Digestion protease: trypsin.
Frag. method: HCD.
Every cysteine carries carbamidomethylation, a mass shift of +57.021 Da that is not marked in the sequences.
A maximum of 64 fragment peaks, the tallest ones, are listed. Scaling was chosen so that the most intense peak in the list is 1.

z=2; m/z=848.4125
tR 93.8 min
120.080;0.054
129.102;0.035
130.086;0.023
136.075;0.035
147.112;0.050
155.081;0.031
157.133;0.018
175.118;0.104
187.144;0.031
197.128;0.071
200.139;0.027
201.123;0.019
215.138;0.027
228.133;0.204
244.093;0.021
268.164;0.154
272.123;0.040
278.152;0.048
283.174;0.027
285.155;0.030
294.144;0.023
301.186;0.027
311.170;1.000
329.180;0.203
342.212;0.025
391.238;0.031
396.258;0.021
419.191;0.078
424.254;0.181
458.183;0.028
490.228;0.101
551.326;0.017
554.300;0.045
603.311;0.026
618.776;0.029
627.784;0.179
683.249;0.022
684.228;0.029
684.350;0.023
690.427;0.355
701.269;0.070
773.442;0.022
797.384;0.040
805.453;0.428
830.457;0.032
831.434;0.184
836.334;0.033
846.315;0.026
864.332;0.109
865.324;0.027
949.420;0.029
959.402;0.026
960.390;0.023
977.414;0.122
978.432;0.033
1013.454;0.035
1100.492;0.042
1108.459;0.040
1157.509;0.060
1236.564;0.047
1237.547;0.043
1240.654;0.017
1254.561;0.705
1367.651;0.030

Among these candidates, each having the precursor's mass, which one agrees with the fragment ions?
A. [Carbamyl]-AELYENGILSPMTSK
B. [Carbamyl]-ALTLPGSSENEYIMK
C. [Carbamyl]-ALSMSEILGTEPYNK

B, peptide [Carbamyl]-ALTLPGSSENEYIMK.

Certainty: near certain
Labelled peaks: 129.102 y_1-H2O, 130.086 y_1-NH3, 136.075 imm(Y), 147.112 y_1, 155.081 internal PG, 187.144 internal LT-CO, 197.128 internal LT-H2O, 200.139 a_2, 215.138 internal LT, 228.133 b_2, 244.093 internal EN, 268.164 internal LPG, 278.152 y_2, 301.186 a_3, 311.170 b_3-H2O, 329.180 b_3, 391.238 y_3, 424.254 b_4-H2O, 458.183 internal PGSSE, 554.300 y_4, 618.776 y_11-H2O(2+), 627.784 y_11(2+), 797.384 y_6, 1013.454 y_8, 1100.492 y_9, 1157.509 y_10, 1237.547 y_11-NH3, 1254.561 y_11, 1367.651 y_12